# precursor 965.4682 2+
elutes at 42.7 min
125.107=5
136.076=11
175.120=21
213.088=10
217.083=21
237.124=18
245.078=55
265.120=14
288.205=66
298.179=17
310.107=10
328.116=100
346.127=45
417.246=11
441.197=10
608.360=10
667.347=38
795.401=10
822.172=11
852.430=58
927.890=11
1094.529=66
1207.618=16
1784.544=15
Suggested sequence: DETLTYLNQGQSYEIR, probability 99%
Chemical formula: C83H128N22O31
Monoisotopic mass: 1928.9116 Da
Precursor error: +5.3 ppm
Intensity explained: 86%
Order not shown by the fragments: D1-E2, L4-Y6, N8-Q9, S12-Y13
Interpreted peaks:
136.08 immonium Y
175.12 y1+
217.08 a2+
237.12 TY-CO internal
245.08 b2+
265.12 TY internal
288.21 y2+
328.12 b3-H2O+
346.13 b3+
417.25 y3+
441.20 b4-H2O+
667.35 y5+
795.40 y6+
852.43 y7+
1094.53 y9+
1207.62 y10+

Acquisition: The sample comes from Homo sapiens. Fragmentation = HCD.